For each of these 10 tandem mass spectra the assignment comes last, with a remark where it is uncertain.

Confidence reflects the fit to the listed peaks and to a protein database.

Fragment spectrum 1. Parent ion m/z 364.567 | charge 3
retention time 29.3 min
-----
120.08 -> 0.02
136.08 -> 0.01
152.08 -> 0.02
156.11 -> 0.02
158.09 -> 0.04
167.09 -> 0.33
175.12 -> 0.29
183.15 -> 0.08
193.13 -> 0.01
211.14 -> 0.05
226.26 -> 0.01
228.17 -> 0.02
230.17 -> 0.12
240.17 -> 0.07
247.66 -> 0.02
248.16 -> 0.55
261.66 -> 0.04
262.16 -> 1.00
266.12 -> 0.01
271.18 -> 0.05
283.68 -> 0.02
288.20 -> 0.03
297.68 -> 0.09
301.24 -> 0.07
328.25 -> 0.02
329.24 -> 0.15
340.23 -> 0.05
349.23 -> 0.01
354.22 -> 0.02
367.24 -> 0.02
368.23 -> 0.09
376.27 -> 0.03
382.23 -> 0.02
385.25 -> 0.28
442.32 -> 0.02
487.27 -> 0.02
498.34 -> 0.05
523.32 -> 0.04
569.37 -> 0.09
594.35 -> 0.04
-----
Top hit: [TMT6plex]-VH[Carbamidomethyl]AIPLR, high
Modifications: a TMT 6/10/11-plex tag on the N-terminus and carbamidomethylation on H2 | Elemental formula: C47[13C]4H87N14[15N]O11
Identified fragments:
-----
120.08 -> 0.02 (unknown)
136.08 -> 0.01 (unknown)
152.08 -> 0.02 (unknown)
156.11 -> 0.02 (unknown)
158.09 -> 0.04 (y1-NH3)
167.09 -> 0.33 (unknown)
175.12 -> 0.29 (y1)
183.15 -> 0.08 (int IP-CO)
193.13 -> 0.01 (y3 2+)
211.14 -> 0.05 (int IP)
226.26 -> 0.01 (unknown)
228.17 -> 0.02 (unknown)
230.17 -> 0.12 (tag ion)
240.17 -> 0.07 (unknown)
247.66 -> 0.02 (unknown)
248.16 -> 0.55 (unknown)
261.66 -> 0.04 (unknown)
262.16 -> 1.00 (b2 2+)
266.12 -> 0.01 (int H[Carbamidomethyl]A)
271.18 -> 0.05 (y2-NH3)
283.68 -> 0.02 (unknown)
288.20 -> 0.03 (y2)
297.68 -> 0.09 (b3 2+)
301.24 -> 0.07 (a1)
328.25 -> 0.02 (unknown)
329.24 -> 0.15 (b1)
340.23 -> 0.05 (unknown)
349.23 -> 0.01 (unknown)
354.22 -> 0.02 (b4 2+)
367.24 -> 0.02 (y3-H2O)
368.23 -> 0.09 (y3-NH3)
376.27 -> 0.03 (unknown)
382.23 -> 0.02 (y6 2+)
385.25 -> 0.28 (y3)
442.32 -> 0.02 (unknown)
487.27 -> 0.02 (unknown)
498.34 -> 0.05 (y4)
523.32 -> 0.04 (b2)
569.37 -> 0.09 (y5)
594.35 -> 0.04 (b3)
-----

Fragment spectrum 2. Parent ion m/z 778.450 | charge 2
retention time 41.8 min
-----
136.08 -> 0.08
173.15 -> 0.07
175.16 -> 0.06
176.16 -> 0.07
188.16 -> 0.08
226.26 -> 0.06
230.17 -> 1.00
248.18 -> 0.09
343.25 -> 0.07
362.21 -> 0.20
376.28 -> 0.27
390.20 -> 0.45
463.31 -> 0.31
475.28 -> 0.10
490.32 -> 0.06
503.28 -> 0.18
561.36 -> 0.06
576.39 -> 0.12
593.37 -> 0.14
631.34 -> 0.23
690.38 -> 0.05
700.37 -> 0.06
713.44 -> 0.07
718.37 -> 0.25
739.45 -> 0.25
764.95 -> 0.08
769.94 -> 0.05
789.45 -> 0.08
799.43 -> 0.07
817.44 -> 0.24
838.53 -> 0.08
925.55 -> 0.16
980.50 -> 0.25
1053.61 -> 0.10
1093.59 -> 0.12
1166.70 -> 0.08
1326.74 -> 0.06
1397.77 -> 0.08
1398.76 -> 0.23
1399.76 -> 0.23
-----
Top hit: [TMT6plex]-C[Carbamidomethyl]IQSVYISK[TMT6plex], very high
Modifications: a TMT 6/10/11-plex tag on the N-terminus, carbamidomethylation on C1 and a TMT 6/10/11-plex tag on K9 | Elemental formula: C64[13C]8H120N14[15N]2O19S | From protein: X-ray repair cross-complementing protein 6 (XRCC6, P12956) | Position in protein: 66-74 | Organism: Homo sapiens | Peptide ends: one end was not made by the enzyme
Identified fragments:
-----
136.08 -> 0.08 (immonium Y)
173.15 -> 0.07 (unknown)
175.16 -> 0.06 (unknown)
176.16 -> 0.07 (unknown)
188.16 -> 0.08 (unknown)
226.26 -> 0.06 (unknown)
230.17 -> 1.00 (tag ion)
248.18 -> 0.09 (unknown)
343.25 -> 0.07 (unknown)
362.21 -> 0.20 (a1)
376.28 -> 0.27 (y1)
390.20 -> 0.45 (b1)
463.31 -> 0.31 (y2)
475.28 -> 0.10 (unknown)
490.32 -> 0.06 (unknown)
503.28 -> 0.18 (b2)
561.36 -> 0.06 (unknown)
576.39 -> 0.12 (y3)
593.37 -> 0.14 (unknown)
631.34 -> 0.23 (b3)
690.38 -> 0.05 (a4)
700.37 -> 0.06 (b4-H2O)
713.44 -> 0.07 (unknown)
718.37 -> 0.25 (b4)
739.45 -> 0.25 (y4)
764.95 -> 0.08 (unknown)
769.94 -> 0.05 (p-NH3 2+)
789.45 -> 0.08 (a5)
799.43 -> 0.07 (b5-H2O)
817.44 -> 0.24 (b5)
838.53 -> 0.08 (y5)
925.55 -> 0.16 (y6)
980.50 -> 0.25 (b6)
1053.61 -> 0.10 (y7)
1093.59 -> 0.12 (b7)
1166.70 -> 0.08 (y8)
1326.74 -> 0.06 (unknown)
1397.77 -> 0.08 (unknown)
1398.76 -> 0.23 (unknown)
1399.76 -> 0.23 (unknown)
-----

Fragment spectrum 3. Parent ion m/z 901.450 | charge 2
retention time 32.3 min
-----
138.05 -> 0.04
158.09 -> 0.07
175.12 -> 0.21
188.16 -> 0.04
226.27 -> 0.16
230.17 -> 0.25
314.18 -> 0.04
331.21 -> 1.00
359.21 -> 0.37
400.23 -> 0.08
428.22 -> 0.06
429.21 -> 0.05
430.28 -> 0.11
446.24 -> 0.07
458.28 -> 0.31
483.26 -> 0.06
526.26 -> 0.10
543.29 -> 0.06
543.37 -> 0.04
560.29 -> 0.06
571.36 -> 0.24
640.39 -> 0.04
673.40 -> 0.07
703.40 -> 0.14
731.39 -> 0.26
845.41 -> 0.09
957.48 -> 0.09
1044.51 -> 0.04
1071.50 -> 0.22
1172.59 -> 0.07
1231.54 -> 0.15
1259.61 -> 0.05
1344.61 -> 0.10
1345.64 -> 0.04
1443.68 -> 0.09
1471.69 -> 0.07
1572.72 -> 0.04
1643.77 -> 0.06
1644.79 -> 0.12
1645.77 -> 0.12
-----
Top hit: [TMT6plex]-EVLC[Carbamidomethyl]PESQSPN[Deamidated]GVR, very high
Modifications: a TMT 6/10/11-plex tag on the N-terminus, carbamidomethylation on C4 and deamidation on N11 | Elemental formula: C72[13C]4H125N20[15N]O27S | From protein: Ribosomal RNA processing protein 1 homolog B (RRP1B, Q14684) | Position in protein: 152-165 | Organism: Homo sapiens
Identified fragments:
-----
138.05 -> 0.04 (unknown)
158.09 -> 0.07 (y1-NH3)
175.12 -> 0.21 (y1)
188.16 -> 0.04 (unknown)
226.27 -> 0.16 (unknown)
230.17 -> 0.25 (tag ion)
314.18 -> 0.04 (y3-NH3)
331.21 -> 1.00 (y3)
359.21 -> 0.37 (b1)
400.23 -> 0.08 (unknown)
428.22 -> 0.06 (y4-H2O)
429.21 -> 0.05 (y4-NH3)
430.28 -> 0.11 (a2)
446.24 -> 0.07 (y4)
458.28 -> 0.31 (b2)
483.26 -> 0.06 (unknown)
526.26 -> 0.10 (y5-NH3)
543.29 -> 0.06 (y5)
543.37 -> 0.04 (a3)
560.29 -> 0.06 (unknown)
571.36 -> 0.24 (b3)
640.39 -> 0.04 (unknown)
673.40 -> 0.07 (unknown)
703.40 -> 0.14 (a4)
731.39 -> 0.26 (b4)
845.41 -> 0.09 (y8)
957.48 -> 0.09 (b6)
1044.51 -> 0.04 (b7)
1071.50 -> 0.22 (y10)
1172.59 -> 0.07 (b8)
1231.54 -> 0.15 (y11)
1259.61 -> 0.05 (b9)
1344.61 -> 0.10 (y12)
1345.64 -> 0.04 (unknown)
1443.68 -> 0.09 (y13)
1471.69 -> 0.07 (b11)
1572.72 -> 0.04 (unknown)
1643.77 -> 0.06 (unknown)
1644.79 -> 0.12 (unknown)
1645.77 -> 0.12 (unknown)
-----

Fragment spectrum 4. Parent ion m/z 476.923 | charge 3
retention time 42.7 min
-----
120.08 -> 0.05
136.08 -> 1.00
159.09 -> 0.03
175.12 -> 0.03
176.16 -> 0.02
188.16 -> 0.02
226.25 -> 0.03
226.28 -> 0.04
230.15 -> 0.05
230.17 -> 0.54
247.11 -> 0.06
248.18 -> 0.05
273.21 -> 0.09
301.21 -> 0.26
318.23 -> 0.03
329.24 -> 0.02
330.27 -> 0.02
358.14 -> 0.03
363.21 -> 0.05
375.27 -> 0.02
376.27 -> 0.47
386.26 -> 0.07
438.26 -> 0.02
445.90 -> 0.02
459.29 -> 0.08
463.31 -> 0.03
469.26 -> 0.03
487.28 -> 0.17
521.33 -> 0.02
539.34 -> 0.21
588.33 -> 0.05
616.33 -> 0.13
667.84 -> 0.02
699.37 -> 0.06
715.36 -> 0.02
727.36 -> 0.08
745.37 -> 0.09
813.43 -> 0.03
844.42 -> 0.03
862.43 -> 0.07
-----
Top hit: unidentified

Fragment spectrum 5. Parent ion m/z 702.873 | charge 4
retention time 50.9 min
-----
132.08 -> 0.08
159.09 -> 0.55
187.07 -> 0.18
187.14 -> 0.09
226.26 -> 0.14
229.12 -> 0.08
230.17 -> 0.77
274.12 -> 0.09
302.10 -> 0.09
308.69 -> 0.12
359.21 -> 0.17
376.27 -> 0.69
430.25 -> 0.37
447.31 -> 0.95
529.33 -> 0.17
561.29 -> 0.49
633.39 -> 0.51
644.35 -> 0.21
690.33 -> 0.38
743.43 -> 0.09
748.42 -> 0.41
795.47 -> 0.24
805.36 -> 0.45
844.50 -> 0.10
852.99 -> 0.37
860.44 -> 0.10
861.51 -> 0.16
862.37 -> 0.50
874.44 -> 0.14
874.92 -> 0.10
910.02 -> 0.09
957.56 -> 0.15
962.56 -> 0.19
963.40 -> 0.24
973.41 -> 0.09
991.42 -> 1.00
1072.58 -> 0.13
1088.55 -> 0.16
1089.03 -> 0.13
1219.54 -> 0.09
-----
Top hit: [TMT6plex]-EAMEDGEIDGNK[TMT6plex]VTLDWAK[TMT6plex], very high
Modifications: a TMT 6/10/11-plex tag on the N-terminus, a TMT 6/10/11-plex tag on K12 and a TMT 6/10/11-plex tag on K19 | Elemental formula: C114[13C]12H201N26[15N]3O40S | From protein: Nucleolin (NCL, P19338) | Position in protein: 628-646 | Organism: Homo sapiens
Identified fragments:
-----
132.08 -> 0.08 (unknown)
159.09 -> 0.55 (immonium W)
187.07 -> 0.18 (int GE)
187.14 -> 0.09 (unknown)
226.26 -> 0.14 (unknown)
229.12 -> 0.08 (int ID)
230.17 -> 0.77 (tag ion)
274.12 -> 0.09 (unknown)
302.10 -> 0.09 (int EDG)
308.69 -> 0.12 (y3-NH3 2+)
359.21 -> 0.17 (b1)
376.27 -> 0.69 (y1)
430.25 -> 0.37 (b2)
447.31 -> 0.95 (y2)
529.33 -> 0.17 (int GNK[TMT6plex])
561.29 -> 0.49 (b3)
633.39 -> 0.51 (y3)
644.35 -> 0.21 (int DGNK[TMT6plex])
690.33 -> 0.38 (b4)
743.43 -> 0.09 (unknown)
748.42 -> 0.41 (y4)
795.47 -> 0.24 (y10 2+)
805.36 -> 0.45 (b5)
844.50 -> 0.10 (unknown)
852.99 -> 0.37 (y11 2+)
860.44 -> 0.10 (unknown)
861.51 -> 0.16 (unknown)
862.37 -> 0.50 (b6)
874.44 -> 0.14 (b12 2+)
874.92 -> 0.10 (unknown)
910.02 -> 0.09 (unknown)
957.56 -> 0.15 (unknown)
962.56 -> 0.19 (y6)
963.40 -> 0.24 (unknown)
973.41 -> 0.09 (b7-H2O)
991.42 -> 1.00 (b7)
1072.58 -> 0.13 (unknown)
1088.55 -> 0.16 (b16 2+)
1089.03 -> 0.13 (unknown)
1219.54 -> 0.09 (b9)
-----

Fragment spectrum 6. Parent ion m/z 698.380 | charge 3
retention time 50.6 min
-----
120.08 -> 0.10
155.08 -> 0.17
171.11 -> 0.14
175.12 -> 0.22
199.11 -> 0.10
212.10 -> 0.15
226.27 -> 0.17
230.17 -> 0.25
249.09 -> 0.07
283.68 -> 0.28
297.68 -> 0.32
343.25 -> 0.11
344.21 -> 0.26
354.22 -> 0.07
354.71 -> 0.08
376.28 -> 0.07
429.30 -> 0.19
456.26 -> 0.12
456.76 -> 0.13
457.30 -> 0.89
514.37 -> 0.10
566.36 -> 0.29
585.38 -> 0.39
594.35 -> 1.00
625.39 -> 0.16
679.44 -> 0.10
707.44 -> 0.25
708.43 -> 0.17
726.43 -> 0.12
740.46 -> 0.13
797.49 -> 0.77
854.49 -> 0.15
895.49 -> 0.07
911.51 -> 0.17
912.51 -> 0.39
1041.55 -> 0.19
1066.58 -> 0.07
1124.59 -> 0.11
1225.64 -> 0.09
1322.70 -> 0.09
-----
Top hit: [TMT6plex]-NLHIPTM[Oxidation]EN[Deamidated]GPELILR, high; [TMT6plex]-NLHIP[Oxidation]TMEN[Deamidated]GPELILR, very low
Modifications: a TMT 6/10/11-plex tag on the N-terminus, oxidation on M7 and deamidation on N9 | Elemental formula: C89[13C]4H154N23[15N]O28S | From protein: Branched-chain-amino-acid aminotransferase, mitochondrial (BCAT2, O15382) | Position in protein: 356-371 | Organism: Homo sapiens
Identified fragments under the best match:
-----
120.08 -> 0.10 (unknown)
155.08 -> 0.17 (int GP)
171.11 -> 0.14 (int PT-CO)
175.12 -> 0.22 (y1)
199.11 -> 0.10 (int PT)
212.10 -> 0.15 (unknown)
226.27 -> 0.17 (unknown)
230.17 -> 0.25 (tag ion)
249.09 -> 0.07 (int TM[Oxidation])
283.68 -> 0.28 (unknown)
297.68 -> 0.32 (b3 2+)
343.25 -> 0.11 (unknown)
344.21 -> 0.26 (b1)
354.22 -> 0.07 (b4 2+)
354.71 -> 0.08 (unknown)
376.28 -> 0.07 (unknown)
429.30 -> 0.19 (a2)
456.26 -> 0.12 (unknown)
456.76 -> 0.13 (y8 2+)
457.30 -> 0.89 (b2)
514.37 -> 0.10 (y4)
566.36 -> 0.29 (a3)
585.38 -> 0.39 (unknown)
594.35 -> 1.00 (b3)
625.39 -> 0.16 (unknown)
679.44 -> 0.10 (a4)
707.44 -> 0.25 (b4)
708.43 -> 0.17 (unknown)
726.43 -> 0.12 (unknown)
740.46 -> 0.13 (y6)
797.49 -> 0.77 (y7)
854.49 -> 0.15 (unknown)
895.49 -> 0.07 (y8-NH3)
911.51 -> 0.17 (unknown)
912.51 -> 0.39 (y8)
1041.55 -> 0.19 (y9)
1066.58 -> 0.07 (unknown)
1124.59 -> 0.11 (y10-CH4SO)
1225.64 -> 0.09 (y11-CH4SO)
1322.70 -> 0.09 (unknown)
-----

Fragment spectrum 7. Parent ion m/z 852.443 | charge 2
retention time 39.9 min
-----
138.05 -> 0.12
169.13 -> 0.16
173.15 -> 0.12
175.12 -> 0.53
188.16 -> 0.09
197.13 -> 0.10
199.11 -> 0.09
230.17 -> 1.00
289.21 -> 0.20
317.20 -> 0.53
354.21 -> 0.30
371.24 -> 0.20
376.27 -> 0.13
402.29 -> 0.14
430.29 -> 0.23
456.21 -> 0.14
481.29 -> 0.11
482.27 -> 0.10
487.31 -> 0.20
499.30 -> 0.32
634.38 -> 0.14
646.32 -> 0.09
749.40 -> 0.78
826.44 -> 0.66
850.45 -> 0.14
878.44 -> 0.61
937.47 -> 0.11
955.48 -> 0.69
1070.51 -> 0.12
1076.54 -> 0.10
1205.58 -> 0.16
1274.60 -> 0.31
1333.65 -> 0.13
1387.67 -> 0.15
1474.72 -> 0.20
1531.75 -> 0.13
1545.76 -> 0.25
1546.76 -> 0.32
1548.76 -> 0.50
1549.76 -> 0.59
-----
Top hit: [TMT6plex]-SLGFDEPTEQPVR, very high
Modifications: a TMT 6/10/11-plex tag on the N-terminus | Elemental formula: C72[13C]4H119N18[15N]O25 | From protein: Jupiter microtubule associated homolog 1 (JPT1, Q9UK76) | Position in protein: 31-43 | Organism: Homo sapiens | Peptide ends: one end was not made by the enzyme
Identified fragments:
-----
138.05 -> 0.12 (unknown)
169.13 -> 0.16 (int PV-CO)
173.15 -> 0.12 (unknown)
175.12 -> 0.53 (y1)
188.16 -> 0.09 (unknown)
197.13 -> 0.10 (int PV)
199.11 -> 0.09 (int PT)
230.17 -> 1.00 (tag ion)
289.21 -> 0.20 (a1)
317.20 -> 0.53 (b1)
354.21 -> 0.30 (y3-NH3)
371.24 -> 0.20 (y3)
376.27 -> 0.13 (unknown)
402.29 -> 0.14 (a2)
430.29 -> 0.23 (b2)
456.21 -> 0.14 (int PTEQ)
481.29 -> 0.11 (y4-H2O)
482.27 -> 0.10 (y4-NH3)
487.31 -> 0.20 (b3)
499.30 -> 0.32 (y4)
634.38 -> 0.14 (b4)
646.32 -> 0.09 (unknown)
749.40 -> 0.78 (b5)
826.44 -> 0.66 (y7)
850.45 -> 0.14 (a6)
878.44 -> 0.61 (b6)
937.47 -> 0.11 (y8-H2O)
955.48 -> 0.69 (y8)
1070.51 -> 0.12 (y9)
1076.54 -> 0.10 (b8)
1205.58 -> 0.16 (b9)
1274.60 -> 0.31 (y11)
1333.65 -> 0.13 (b10)
1387.67 -> 0.15 (y12)
1474.72 -> 0.20 (unknown)
1531.75 -> 0.13 (unknown)
1545.76 -> 0.25 (unknown)
1546.76 -> 0.32 (unknown)
1548.76 -> 0.50 (unknown)
1549.76 -> 0.59 (unknown)
-----

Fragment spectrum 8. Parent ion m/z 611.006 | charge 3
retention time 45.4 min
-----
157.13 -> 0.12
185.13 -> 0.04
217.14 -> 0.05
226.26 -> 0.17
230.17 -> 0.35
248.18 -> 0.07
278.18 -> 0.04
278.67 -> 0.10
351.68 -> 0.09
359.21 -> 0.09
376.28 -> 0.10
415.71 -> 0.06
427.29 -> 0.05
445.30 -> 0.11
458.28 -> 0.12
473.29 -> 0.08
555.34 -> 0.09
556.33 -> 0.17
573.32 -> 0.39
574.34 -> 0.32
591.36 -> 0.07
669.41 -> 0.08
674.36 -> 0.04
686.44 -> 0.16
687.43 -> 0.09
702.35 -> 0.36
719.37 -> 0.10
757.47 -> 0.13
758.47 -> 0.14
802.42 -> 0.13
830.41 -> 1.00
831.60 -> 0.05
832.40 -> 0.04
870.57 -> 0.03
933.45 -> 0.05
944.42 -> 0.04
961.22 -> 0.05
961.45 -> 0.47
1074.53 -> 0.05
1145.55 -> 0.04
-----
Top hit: [TMT6plex]-EVDEQMLAIQS[Dehydrated]K[TMT6plex], high
Modifications: a TMT 6/10/11-plex tag on the N-terminus, dehydration on S11 and a TMT 6/10/11-plex tag on K12 | Elemental formula: C74[13C]8H137N17[15N]2O25S
Identified fragments:
-----
157.13 -> 0.12 (int LA-CO)
185.13 -> 0.04 (int LA)
217.14 -> 0.05 (unknown)
226.26 -> 0.17 (unknown)
230.17 -> 0.35 (tag ion)
248.18 -> 0.07 (unknown)
278.18 -> 0.04 (y3-H2O 2+)
278.67 -> 0.10 (y3-NH3 2+)
351.68 -> 0.09 (unknown)
359.21 -> 0.09 (b1)
376.28 -> 0.10 (y1)
415.71 -> 0.06 (unknown)
427.29 -> 0.05 (y2-H2O)
445.30 -> 0.11 (y2)
458.28 -> 0.12 (b2)
473.29 -> 0.08 (unknown)
555.34 -> 0.09 (y3-H2O)
556.33 -> 0.17 (y3-NH3)
573.32 -> 0.39 (unknown)
574.34 -> 0.32 (unknown)
591.36 -> 0.07 (unknown)
669.41 -> 0.08 (y4-NH3)
674.36 -> 0.04 (a4)
686.44 -> 0.16 (y4)
687.43 -> 0.09 (unknown)
702.35 -> 0.36 (b4)
719.37 -> 0.10 (unknown)
757.47 -> 0.13 (y5)
758.47 -> 0.14 (unknown)
802.42 -> 0.13 (a5)
830.41 -> 1.00 (b5)
831.60 -> 0.05 (unknown)
832.40 -> 0.04 (unknown)
870.57 -> 0.03 (y6)
933.45 -> 0.05 (a6)
944.42 -> 0.04 (b6-NH3)
961.22 -> 0.05 (unknown)
961.45 -> 0.47 (b6)
1074.53 -> 0.05 (b7)
1145.55 -> 0.04 (unknown)
-----

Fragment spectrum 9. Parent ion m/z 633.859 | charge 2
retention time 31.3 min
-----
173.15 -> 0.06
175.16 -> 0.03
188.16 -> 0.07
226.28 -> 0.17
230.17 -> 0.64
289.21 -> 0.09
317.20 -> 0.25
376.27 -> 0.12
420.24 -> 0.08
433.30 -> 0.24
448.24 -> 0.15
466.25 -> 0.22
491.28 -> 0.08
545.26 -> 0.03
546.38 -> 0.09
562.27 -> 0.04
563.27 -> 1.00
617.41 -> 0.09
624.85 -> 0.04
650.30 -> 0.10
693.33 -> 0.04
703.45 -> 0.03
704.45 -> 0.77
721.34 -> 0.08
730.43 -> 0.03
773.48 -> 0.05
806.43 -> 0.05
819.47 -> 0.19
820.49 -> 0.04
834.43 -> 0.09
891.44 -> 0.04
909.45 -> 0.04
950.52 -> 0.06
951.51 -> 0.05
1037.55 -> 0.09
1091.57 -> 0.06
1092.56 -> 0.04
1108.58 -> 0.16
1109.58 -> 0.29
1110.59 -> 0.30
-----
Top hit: [TMT6plex]-SMN[Deamidated]SALGK[TMT6plex], very high
Modifications: a TMT 6/10/11-plex tag on the N-terminus, deamidation on N3 and a TMT 6/10/11-plex tag on K8 | Elemental formula: C48[13C]8H97N11[15N]2O17S | From protein: Aminoacyl tRNA synthase complex-interacting multifunctional protein 2 (AIMP2, Q13155) | Position in protein: 258-265 | Organism: Homo sapiens
Identified fragments:
-----
173.15 -> 0.06 (unknown)
175.16 -> 0.03 (unknown)
188.16 -> 0.07 (unknown)
226.28 -> 0.17 (unknown)
230.17 -> 0.64 (tag ion)
289.21 -> 0.09 (a1)
317.20 -> 0.25 (b1)
376.27 -> 0.12 (y1)
420.24 -> 0.08 (a2)
433.30 -> 0.24 (y2)
448.24 -> 0.15 (b2)
466.25 -> 0.22 (unknown)
491.28 -> 0.08 (unknown)
545.26 -> 0.03 (b3-H2O)
546.38 -> 0.09 (y3)
562.27 -> 0.04 (unknown)
563.27 -> 1.00 (b3)
617.41 -> 0.09 (y4)
624.85 -> 0.04 (p-H2O 2+)
650.30 -> 0.10 (b4)
693.33 -> 0.04 (unknown)
703.45 -> 0.03 (unknown)
704.45 -> 0.77 (y5)
721.34 -> 0.08 (b5)
730.43 -> 0.03 (unknown)
773.48 -> 0.05 (unknown)
806.43 -> 0.05 (a6)
819.47 -> 0.19 (y6)
820.49 -> 0.04 (unknown)
834.43 -> 0.09 (b6)
891.44 -> 0.04 (b7)
909.45 -> 0.04 (unknown)
950.52 -> 0.06 (y7)
951.51 -> 0.05 (unknown)
1037.55 -> 0.09 (unknown)
1091.57 -> 0.06 (unknown)
1092.56 -> 0.04 (unknown)
1108.58 -> 0.16 (unknown)
1109.58 -> 0.29 (unknown)
1110.59 -> 0.30 (unknown)
-----

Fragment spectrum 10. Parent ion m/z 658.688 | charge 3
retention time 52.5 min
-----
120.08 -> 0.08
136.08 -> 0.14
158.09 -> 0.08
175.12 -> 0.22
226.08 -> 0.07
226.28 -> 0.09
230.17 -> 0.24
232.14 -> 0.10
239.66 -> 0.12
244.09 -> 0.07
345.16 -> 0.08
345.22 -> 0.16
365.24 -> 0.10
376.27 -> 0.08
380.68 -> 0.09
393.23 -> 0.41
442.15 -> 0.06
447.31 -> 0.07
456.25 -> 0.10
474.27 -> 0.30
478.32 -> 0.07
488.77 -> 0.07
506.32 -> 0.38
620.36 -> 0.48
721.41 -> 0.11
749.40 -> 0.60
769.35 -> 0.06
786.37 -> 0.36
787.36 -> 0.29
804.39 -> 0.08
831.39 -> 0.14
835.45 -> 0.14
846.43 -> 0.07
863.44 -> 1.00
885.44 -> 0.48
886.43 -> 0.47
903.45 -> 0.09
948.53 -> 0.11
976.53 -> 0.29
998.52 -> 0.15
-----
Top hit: no reliable match

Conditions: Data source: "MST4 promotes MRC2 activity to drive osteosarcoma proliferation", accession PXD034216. Origin (species): Homo sapiens. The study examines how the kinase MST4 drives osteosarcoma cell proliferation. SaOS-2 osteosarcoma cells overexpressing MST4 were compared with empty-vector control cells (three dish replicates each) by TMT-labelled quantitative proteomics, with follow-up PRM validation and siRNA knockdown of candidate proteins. The protease used was trypsin. MS/MS on Orbitrap Fusion, fragmentation by HCD.